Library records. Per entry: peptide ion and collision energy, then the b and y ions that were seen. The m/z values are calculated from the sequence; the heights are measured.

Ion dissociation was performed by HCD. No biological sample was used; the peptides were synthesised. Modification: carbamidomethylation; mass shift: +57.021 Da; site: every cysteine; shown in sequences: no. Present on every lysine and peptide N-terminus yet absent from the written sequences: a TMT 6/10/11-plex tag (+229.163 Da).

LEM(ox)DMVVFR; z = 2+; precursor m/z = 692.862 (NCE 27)
175.119[460] [y1],322.187[70] [y2],343.254[320] [b1],421.256[50] [y3],472.297[250] [b2],651.365[1000] [y5]
734.359[600] [b4],766.392[50] [y6],865.400[60] [b5],964.468[150] [b6],1042.470[50] [y8],1063.536[120] [b7]
1210.605[90] [b8]

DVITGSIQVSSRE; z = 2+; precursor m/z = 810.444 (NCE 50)
148.060[10] [y1],304.162[50] [y2],345.197[1000] [b1],391.194[40] [y3],444.266[380] [b2],478.226[30] [y4]
557.350[220] [b3],577.294[20] [y5],658.397[80] [b4],705.353[10] [y6],715.419[120] [b5],802.451[150] [b6]
915.535[20] [b7]

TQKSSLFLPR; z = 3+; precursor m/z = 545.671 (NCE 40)
175.119[450] [y1],272.172[290] [y2],331.218[140] [b1],385.256[90] [y3],408.771[100] [b3++],452.287[100] [b4++]
459.276[70] [b2],495.803[590] [b5++],532.324[120] [y4],552.345[1000] [b6++],588.869[90] [y8++],625.879[810] [b7++]
645.408[110] [y5],652.898[160] [y9++],682.421[130] [b8++],732.440[160] [y6],819.472[200] [y7],1103.682[30] [b6]

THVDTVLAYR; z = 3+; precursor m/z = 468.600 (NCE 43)
175.119[550] [y1],234.642[410] [b2++],284.176[60] [b3++],331.218[770] [b1],338.182[130] [y2],341.690[700] [b4++]
409.219[270] [y3],468.277[1000] [b2],522.303[320] [y4],567.345[40] [b3],621.372[80] [y5],682.372[90] [b4]
722.420[100] [y6],783.420[20] [b5],837.446[80] [y7]

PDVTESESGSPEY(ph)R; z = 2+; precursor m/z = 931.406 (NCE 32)
175.119[280] [y1],418.149[580] [y2],442.250[1000] [b2],541.318[250] [b3],642.366[140] [b4],644.244[250] [y4]
731.276[70] [y5],771.409[250] [b5],788.297[120] [y6],858.441[80] [b6],875.329[280] [y7],987.483[190] [b7]
1004.372[40] [y8],1074.515[60] [b8],1091.404[160] [y9],1131.537[70] [b9],1218.569[240] [b10],1220.447[40] [y10]
1321.494[140] [y11],1420.563[220] [y12],1444.664[140] [b12],1535.590[20] [y13],1687.694[60] [b13]

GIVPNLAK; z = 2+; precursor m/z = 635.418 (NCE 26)
287.192[60] [b1],376.276[160] [y1],386.250[30] [y5++],400.276[360] [b2],435.784[30] [y6++],447.313[90] [y2]
499.344[1000] [b3],560.397[30] [y3],674.440[30] [y4],771.493[980] [y5],823.524[60] [b6],870.561[190] [y6]
894.561[80] [b7],983.645[40] [y7]

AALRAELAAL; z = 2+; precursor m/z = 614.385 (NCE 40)
132.102[333] [y1],203.139[271] [y2],301.207[370] [b1],372.244[296] [b2],421.258[1000] [b6++],477.800[321] [b7++]
485.328[370] [b3],513.319[864] [b8++],548.837[222] [b9++],743.441[86] [y7],841.509[185] [b6],856.525[74] [y8]
927.562[235] [y9],954.593[86] [b7],1025.630[86] [b8]

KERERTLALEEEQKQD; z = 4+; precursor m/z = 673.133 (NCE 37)
134.045[293] [y1],262.103[344] [y2],294.218[121] [b1++],358.739[101] [b2++],436.790[81] [b3++],457.954[71] [b7+++]
481.633[212] [b8+++],501.311[141] [b4++],519.328[172] [b9+++],562.342[959] [b10+++],605.356[919] [b11+++],619.361[990] [y3]
648.370[1000] [b12+++],658.687[232] [y14+++],691.056[576] [b13+++],747.420[586] [y4],810.142[182] [b14+++],843.009[232] [b10++]
876.462[374] [y5],907.530[192] [b11++],909.476[111] [y13++],972.052[182] [b12++],1005.505[172] [y6],1036.081[141] [b13++]

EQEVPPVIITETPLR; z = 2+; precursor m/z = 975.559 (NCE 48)
175.119[370] [y1],288.203[20] [y2],359.213[790] [b1],385.256[190] [y3],486.303[170] [y4],487.271[750] [b2]
616.314[1000] [b3],715.382[360] [b4],716.394[110] [y6],732.427[20] [y13++],812.435[30] [b5],829.478[40] [y7]
942.562[30] [y8],1008.556[40] [b7],1138.683[30] [y10],1235.736[90] [y11],1334.804[20] [y12]

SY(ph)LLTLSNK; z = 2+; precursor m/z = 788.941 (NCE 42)
317.202[920] [b1],376.276[850] [y1],490.319[540] [y2],560.232[700] [b2],577.351[1000] [y3],673.316[920] [b3]
690.435[490] [y4],786.400[650] [b4],791.482[480] [y5],887.448[110] [b5],904.567[250] [y6],1000.532[90] [b6]
1017.651[90] [y7],1087.564[30] [b7],1201.607[50] [b8]

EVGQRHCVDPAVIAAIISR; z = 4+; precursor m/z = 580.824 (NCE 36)
175.119[80] [y1],244.663[10] [y4++],262.151[50] [y2],359.213[20] [b1],366.189[10] [b7+++],375.235[170] [y3]
400.235[10] [b5++],437.554[310] [b9+++],458.281[10] [b2],468.764[20] [b6++],469.905[110] [b10+++],488.319[210] [y4]
493.584[90] [b11+++],526.607[20] [b12+++],548.780[30] [b7++],559.356[440] [y5],598.314[50] [b8++],630.393[560] [y6]
655.827[1000] [b9++],704.354[120] [b10++],739.872[900] [b11++],743.477[240] [y7],789.406[650] [b12++],842.546[60] [y8]
845.948[60] [b13++],881.467[30] [b14++],916.986[20] [b15++],1010.636[10] [y10],1310.647[20] [b9]

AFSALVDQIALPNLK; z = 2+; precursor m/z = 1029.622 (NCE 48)
301.207[860] [b1],376.276[400] [y1],448.276[550] [b2],489.360[180] [y2],535.308[890] [b3],603.403[80] [y3]
606.345[1000] [b4],700.456[360] [y4],719.429[610] [b5],813.540[30] [y5],818.497[150] [b6],884.577[20] [y6]
933.524[370] [b7],1061.583[110] [b8],1174.667[30] [b9],1245.704[10] [b10]

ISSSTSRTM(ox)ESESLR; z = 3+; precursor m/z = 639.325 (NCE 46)
175.119[1000] [y1],288.203[130] [y2],343.254[300] [b1],375.235[320] [y3],430.286[210] [b2],474.769[60] [b7++]
504.278[130] [y4],517.318[220] [b3],591.310[300] [y5],604.350[280] [b4],705.398[190] [b5],720.352[190] [y6]
792.430[140] [b6]